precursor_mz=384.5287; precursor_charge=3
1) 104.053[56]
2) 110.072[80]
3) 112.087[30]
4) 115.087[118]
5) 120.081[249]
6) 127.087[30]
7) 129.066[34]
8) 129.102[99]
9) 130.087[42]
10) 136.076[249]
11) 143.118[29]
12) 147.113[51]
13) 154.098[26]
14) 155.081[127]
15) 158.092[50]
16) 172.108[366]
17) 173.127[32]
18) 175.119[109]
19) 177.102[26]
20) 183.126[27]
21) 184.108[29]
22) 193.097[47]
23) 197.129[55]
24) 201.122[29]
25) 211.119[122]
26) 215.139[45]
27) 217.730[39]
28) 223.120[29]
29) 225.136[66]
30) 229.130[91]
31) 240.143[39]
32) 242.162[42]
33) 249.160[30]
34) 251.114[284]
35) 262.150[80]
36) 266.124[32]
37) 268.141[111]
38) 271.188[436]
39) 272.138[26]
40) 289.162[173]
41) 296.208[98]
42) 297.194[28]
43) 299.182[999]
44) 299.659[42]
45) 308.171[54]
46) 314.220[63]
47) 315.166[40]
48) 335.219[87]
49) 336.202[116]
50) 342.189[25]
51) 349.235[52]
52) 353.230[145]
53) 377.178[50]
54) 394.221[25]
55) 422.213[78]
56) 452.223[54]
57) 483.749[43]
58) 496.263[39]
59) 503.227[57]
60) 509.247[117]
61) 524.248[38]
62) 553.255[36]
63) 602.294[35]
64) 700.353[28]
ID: GQRPGFGYGGR
Confidence: 0.99
Mods: none
Formula: C50H74N18O14
Theoretical neutral mass: 1150.5632 Da
Mass error: +0.9 ppm
Explained intensity: 23%
Backbone bonds with an ion: 7 of 10
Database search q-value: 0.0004
Protein's organism: Homo sapiens
Neutral mass: 1150.564 Da
Termini: one end was not made by the enzyme
Peak identities: 175.119 [y1 +R], 289.162 [y3 +GG], 452.223 [y4 +Y], 509.247 [y5 +G], 483.749 [y9++], 342.189 [b3 +GQR], 496.263 [b5 +PG], 700.353 [b7 +FG], 272.138 [y3-NH3], 422.213 [b4-NH3], 211.119 [b4-H2O++], 158.092 [a2], 112.087 [Imm-R-NH3], 120.081 [Imm-F], 136.076 [Imm-Y]

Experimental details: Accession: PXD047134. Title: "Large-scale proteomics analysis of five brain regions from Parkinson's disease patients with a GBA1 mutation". Sample origin: Homo sapiens. Protein digestion was performed with trypsin. Instrument: Q Exactive HF, HCD.